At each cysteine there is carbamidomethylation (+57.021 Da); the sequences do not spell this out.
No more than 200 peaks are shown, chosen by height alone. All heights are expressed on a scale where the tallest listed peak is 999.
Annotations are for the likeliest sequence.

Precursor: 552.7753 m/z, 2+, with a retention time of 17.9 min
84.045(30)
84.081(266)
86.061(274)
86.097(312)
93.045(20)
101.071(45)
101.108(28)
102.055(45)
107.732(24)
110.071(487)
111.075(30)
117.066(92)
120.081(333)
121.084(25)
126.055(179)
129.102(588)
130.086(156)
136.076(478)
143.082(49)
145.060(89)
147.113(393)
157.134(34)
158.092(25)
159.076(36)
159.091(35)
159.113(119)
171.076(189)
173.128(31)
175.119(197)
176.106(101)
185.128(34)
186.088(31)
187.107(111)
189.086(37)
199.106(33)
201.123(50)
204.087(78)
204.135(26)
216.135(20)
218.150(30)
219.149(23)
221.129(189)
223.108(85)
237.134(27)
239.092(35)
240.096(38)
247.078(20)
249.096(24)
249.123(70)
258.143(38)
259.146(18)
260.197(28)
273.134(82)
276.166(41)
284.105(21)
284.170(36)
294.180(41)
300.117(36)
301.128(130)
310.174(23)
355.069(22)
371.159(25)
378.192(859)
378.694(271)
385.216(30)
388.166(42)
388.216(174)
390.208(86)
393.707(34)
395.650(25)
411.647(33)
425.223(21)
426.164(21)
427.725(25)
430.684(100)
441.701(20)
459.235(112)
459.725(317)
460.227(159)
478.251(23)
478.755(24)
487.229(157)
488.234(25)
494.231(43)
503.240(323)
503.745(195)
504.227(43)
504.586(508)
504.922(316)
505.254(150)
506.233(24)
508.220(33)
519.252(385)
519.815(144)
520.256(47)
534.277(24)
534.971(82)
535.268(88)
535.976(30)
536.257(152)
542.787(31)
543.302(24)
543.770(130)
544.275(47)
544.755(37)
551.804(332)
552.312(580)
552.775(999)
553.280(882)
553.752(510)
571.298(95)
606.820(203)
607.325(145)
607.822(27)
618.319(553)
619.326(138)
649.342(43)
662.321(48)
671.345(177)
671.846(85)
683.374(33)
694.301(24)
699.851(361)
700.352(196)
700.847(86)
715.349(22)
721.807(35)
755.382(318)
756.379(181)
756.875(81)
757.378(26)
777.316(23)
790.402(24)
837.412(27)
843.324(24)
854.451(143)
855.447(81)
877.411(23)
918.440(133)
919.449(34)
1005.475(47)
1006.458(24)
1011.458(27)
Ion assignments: y1 175.119, y2 276.166, y3 390.208, y4 519.252, y5 618.319, y6 755.382, y6^2+ 378.192, y7 918.440, y7^2+ 459.725, y8 1005.475, y8^2+ 503.240, b2 187.107, b4 487.229, y1-NH3 158.092, y8-H2O^2+ 494.231, a2 159.113, a4 459.235, p-H2O^2+ 543.770, p^2+ 552.775, immonium E-H2O 84.045, immonium E 102.055, immonium H 110.071, immonium Y 136.076, immonium H isotope 111.075, y6^2+ isotope 378.694, y7^2+ isotope 460.227, b4 isotope 488.234, y8^2+ isotope 503.745, y4 isotope 520.256, p-H2O^2+ isotope 544.275, p^2+ isotope 553.280, y5 isotope 619.326, y6 isotope 756.379, y6 2nd isotope 757.378, y7 isotope 919.449
Putative peptide: VSYHVENTR
Posterior probability: 0.99
Modifications: none | Elemental formula: C47H73N15O16 | Theoretical neutral mass: 1103.5360 Da | Precursor error: +0.1 ppm | Matched intensity: 44% | Precursor neutral mass: 1103.536 Da | Stretches of unproven order: none

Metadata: Digestion was done with trypsin.